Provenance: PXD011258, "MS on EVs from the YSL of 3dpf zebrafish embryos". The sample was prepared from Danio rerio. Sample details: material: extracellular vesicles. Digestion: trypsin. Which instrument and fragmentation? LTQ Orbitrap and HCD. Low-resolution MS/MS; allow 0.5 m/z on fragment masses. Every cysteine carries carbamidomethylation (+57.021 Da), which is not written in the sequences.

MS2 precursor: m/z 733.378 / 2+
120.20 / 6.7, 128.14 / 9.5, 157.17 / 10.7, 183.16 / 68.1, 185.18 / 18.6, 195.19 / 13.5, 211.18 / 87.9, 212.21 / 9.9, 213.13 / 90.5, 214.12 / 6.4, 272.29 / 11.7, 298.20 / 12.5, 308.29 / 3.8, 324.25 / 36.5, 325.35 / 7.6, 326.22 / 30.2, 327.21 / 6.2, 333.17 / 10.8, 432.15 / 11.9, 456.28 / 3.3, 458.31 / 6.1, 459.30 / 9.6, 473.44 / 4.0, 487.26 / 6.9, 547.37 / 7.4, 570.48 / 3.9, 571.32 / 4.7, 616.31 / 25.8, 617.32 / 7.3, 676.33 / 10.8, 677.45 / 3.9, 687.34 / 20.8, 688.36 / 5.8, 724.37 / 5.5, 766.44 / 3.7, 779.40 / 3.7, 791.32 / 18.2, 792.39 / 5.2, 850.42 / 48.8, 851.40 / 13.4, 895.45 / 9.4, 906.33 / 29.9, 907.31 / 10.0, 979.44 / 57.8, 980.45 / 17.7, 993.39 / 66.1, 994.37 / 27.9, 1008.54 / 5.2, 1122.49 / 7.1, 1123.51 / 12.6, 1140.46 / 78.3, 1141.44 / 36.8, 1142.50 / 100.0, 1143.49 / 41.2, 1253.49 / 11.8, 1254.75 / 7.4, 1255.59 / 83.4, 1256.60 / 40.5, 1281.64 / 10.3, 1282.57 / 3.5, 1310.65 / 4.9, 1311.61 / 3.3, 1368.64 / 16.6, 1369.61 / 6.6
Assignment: PLLYEYAGTWPR
Match confidence: confident, 99%
Modifications: none; Share of listed intensity explained: 54%; Cleavages seen: 8 of 11; Protein: Vitellogenin 5 precursor (vtg5, A0A8M1N6R0); Taxon: Danio rerio; Precursor neutral mass: 1464.741 Da; Order taken from the database: A7-T9, P11-R12
Fragment matches:
| m/z | ion |
|---|---|
| 272.29 | y2 |
| 458.31 | y3 |
| 687.34 | y6 |
| 850.42 | y7 |
| 979.44 | y8 |
| 1142.50 | y9 |
| 1255.59 | y10 |
| 1368.64 | y11 |
| 211.18 | b2 |
| 324.25 | b3 |
| 487.26 | b4 |
| 779.40 | b6 |
| 1008.54 | b9 |
| 157.17 | y1-H2O |
| 183.16 | a2 |
| 459.30 | a4 |
| 616.31 | y5 or b5 |
| 724.37 | parent-H2O^2 |
| 688.36 | y6+i |
| 851.40 | y7+i |
| 980.45 | y8+i |
| 1143.49 | y9+i |
| 1256.60 | y10+i |
| 1369.61 | y11+i |